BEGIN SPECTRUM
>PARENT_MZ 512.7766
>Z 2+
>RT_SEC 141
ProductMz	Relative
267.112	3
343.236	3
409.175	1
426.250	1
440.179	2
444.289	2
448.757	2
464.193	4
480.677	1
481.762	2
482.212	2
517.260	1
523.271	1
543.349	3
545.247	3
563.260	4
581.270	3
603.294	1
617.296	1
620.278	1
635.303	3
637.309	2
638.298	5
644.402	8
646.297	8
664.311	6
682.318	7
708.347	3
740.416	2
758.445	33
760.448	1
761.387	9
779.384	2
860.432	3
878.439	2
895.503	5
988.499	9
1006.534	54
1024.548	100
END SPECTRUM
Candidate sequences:
  EHNTVTPVK - almost certain
Monoisotopic mass: 1023.5349 Da
Matched intensity: 61%
Cleavages seen: 7 of 8
Order not fixed by the main ion series: P7-V8
Peak labels:
p 1024.55
y7 758.45
y6 644.40
b6 682.32
b6-H2O 664.31
y8 895.50
b5-H2O 563.26
b4-H2O 464.19
y3 343.24
b2 267.11
y5 543.35
b8-H2O 860.43
b5 581.27
b8 878.44
y4 444.29

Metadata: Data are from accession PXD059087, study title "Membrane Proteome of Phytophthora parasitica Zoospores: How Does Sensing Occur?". The sample was sourced from Phytophthora nicotianae. Sample details: material: zoospore flagella membrane fraction; time: zoospore stage; medium: V8 liquid medium, then 2% water agar for 7 days, zoospores released in water; extract: membrane-enriched (Mem-PER), SDS-PAGE gel band in-gel tryptic digest. Peptides were produced with trypsin as the protease. Spectra from timsTOF Pro.